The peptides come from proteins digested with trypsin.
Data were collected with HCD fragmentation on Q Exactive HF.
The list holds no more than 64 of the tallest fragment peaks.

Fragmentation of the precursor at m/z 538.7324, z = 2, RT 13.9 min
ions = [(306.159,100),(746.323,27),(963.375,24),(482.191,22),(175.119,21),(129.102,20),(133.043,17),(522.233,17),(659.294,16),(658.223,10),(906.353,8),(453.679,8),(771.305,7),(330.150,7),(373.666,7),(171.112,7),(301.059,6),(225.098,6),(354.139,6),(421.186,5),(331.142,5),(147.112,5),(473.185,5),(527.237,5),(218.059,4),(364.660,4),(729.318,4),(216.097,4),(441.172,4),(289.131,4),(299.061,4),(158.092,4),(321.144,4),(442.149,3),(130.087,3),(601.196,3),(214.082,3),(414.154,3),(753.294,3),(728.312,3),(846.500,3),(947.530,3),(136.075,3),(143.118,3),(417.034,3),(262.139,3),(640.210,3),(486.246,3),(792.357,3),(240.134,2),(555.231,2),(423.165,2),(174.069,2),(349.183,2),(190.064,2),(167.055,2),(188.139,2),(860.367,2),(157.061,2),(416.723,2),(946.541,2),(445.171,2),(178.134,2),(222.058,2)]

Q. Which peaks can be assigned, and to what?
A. 175.119 y1 | 306.159 y2 | 421.186 y3 | 522.233 y4 | 659.294 y5 | 330.150 y5 2+ | 746.323 y6 | 373.666 y6 2+ | 906.353 y7 | 453.679 y7 2+ | 963.375 y8 | 482.191 y8 2+ | 171.112 b2 | 331.142 b3 | 555.231 b5 | 771.305 b7 | 158.092 y1-NH3 | 289.131 y2-NH3 | 321.144 y5-H2O 2+ | 728.312 y6-H2O | 364.660 y6-H2O 2+ | 445.171 y7-NH3 2+ | 473.185 y8-H2O 2+ | 753.294 b7-H2O | 143.118 a2 | 527.237 a5 | 190.064 internal-GC(+57.02)-CO | 218.059 internal-GC(+57.02) | 225.098 internal-SH | 354.139 internal-HTD | 441.172 internal-SHTD | 442.149 internal-GC(+57.02)SH | 133.043 immonium C(cam)

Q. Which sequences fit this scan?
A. IGC(+57.02)SHTDMR, 0.99